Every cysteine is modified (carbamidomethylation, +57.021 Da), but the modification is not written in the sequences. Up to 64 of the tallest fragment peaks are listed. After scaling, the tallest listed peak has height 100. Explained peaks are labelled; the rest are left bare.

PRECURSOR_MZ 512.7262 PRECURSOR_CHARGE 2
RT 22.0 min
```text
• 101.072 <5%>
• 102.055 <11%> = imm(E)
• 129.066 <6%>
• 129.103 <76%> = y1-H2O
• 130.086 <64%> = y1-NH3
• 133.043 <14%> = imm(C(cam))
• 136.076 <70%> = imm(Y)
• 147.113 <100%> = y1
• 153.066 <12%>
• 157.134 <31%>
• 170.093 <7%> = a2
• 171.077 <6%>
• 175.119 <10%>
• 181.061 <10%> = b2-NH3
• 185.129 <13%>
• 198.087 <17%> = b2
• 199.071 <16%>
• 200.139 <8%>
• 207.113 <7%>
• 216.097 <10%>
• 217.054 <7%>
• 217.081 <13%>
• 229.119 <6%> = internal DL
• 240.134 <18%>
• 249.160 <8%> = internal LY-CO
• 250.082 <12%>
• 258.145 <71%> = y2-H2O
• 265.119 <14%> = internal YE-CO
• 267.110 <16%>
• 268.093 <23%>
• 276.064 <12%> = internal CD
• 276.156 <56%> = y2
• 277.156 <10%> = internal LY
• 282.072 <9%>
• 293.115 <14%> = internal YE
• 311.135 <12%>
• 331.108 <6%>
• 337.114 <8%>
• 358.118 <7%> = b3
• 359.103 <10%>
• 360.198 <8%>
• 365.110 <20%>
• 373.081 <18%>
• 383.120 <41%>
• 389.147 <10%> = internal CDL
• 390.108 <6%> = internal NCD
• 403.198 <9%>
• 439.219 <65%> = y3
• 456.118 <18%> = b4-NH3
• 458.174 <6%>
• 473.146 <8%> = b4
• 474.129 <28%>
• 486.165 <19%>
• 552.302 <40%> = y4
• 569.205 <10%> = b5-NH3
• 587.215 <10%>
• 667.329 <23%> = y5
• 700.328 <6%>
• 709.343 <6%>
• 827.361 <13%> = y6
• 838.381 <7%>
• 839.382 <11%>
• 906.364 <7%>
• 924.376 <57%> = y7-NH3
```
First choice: T(-h2o)NCDLYEK, 0.80

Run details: Organisms in this study: Homo sapiens and Mus musculus. Proteins were proteolysed with trypsin. Which fragmentation method? HCD.